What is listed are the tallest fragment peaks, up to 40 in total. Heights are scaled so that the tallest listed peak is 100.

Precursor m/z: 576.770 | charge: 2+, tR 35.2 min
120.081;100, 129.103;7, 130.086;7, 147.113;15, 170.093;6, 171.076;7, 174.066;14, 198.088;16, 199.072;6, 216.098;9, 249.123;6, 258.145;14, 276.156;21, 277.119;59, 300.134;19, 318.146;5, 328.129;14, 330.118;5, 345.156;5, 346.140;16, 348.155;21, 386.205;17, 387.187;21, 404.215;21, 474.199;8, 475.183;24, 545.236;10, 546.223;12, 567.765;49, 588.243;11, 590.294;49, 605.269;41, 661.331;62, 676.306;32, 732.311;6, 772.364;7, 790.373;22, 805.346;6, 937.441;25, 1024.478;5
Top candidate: QSFEAWQEK
Reliability: confident, 99%
Mods: none
Elemental formula: C52H73N13O17
Share of listed intensity explained: 79%
Backbone bonds with an ion: 8 of 8
Source protein: Leucine-rich repeat- and IQ domain-containing protein 1 (LRRIQ1, Q96JM4)
Species: Homo sapiens
Measured neutral mass: 1151.525 Da
Fragment ions:
120.081;100 (F immonium), 129.103;7 (y1-H2O), 130.086;7 (y1-NH3), 147.113;15 (y1), 170.093;6 (n/a), 171.076;7 (n/a), 174.066;14 (n/a), 198.088;16 (b2-H2O), 199.072;6 (b2-NH3), 216.098;9 (b2), 249.123;6 (int(FE-CO)), 258.145;14 (y2-H2O), 276.156;21 (y2), 277.119;59 (int(FE)), 300.134;19 (n/a), 318.146;5 (n/a), 328.129;14 (n/a), 330.118;5 (n/a), 345.156;5 (b3-H2O), 346.140;16 (b3-NH3), 348.155;21 (int(FEA)), 386.205;17 (y3-H2O), 387.187;21 (y3-NH3), 404.215;21 (y3), 474.199;8 (b4-H2O), 475.183;24 (b4-NH3), 545.236;10 (b5-H2O), 546.223;12 (b5-NH3), 567.765;49 (parent-H2O^2), 588.243;11 (n/a), 590.294;49 (y4), 605.269;41 (n/a), 661.331;62 (y5), 676.306;32 (n/a), 732.311;6 (n/a), 772.364;7 (y6-H2O), 790.373;22 (y6), 805.346;6 (n/a), 937.441;25 (y7), 1024.478;5 (y8)

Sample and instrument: Material from Homo sapiens was analysed. Digestion: trypsin. Note that fragmentation was by HCD.